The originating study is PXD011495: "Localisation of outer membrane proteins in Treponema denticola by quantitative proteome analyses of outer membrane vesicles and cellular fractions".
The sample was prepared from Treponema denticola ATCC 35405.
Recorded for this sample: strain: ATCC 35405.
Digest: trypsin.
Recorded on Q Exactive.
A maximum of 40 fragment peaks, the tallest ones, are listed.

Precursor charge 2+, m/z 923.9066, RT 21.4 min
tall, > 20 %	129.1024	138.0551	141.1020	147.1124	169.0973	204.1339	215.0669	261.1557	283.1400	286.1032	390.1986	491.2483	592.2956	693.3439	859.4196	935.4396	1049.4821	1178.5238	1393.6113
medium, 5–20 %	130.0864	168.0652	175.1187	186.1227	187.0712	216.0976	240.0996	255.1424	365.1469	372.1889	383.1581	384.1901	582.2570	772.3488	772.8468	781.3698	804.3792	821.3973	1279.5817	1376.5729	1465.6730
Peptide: (+42.01)-GDAPANTENNQTTTEGGK
Confidence: 75%
Observed mass: 1845.799 Da
Assigned peaks: 261.1557 -> y3; 169.0973 -> internal AP; 491.2483 -> y5; 283.1400 -> internal PAN; 129.1024 -> y1-H2O; 215.0669 -> b2; 693.3439 -> y7; 592.2956 -> y6; 390.1986 -> y4; 141.1020 -> internal AP-CO; 1049.4821 -> y10; 1178.5238 -> y11; 147.1124 -> y1; 204.1339 -> y2; 286.1032 -> b3; 1393.6113 -> y13; 935.4396 -> y9; 772.8468 -> y15-NH3++; 1279.5817 -> y12; 372.1889 -> y4-H2O; 187.0712 -> a2; 781.3698 -> y15++; 365.1469 -> b4-H2O; 384.1901 -> internal PANT; 804.3792 -> y8-NH3; 1376.5729 -> y13-NH3; 821.3973 -> y8; 383.1581 -> b4; 186.1227 -> y2-H2O; 772.3488 -> y15-H2O++; 216.0976 -> internal NT; 130.0864 -> y1-NH3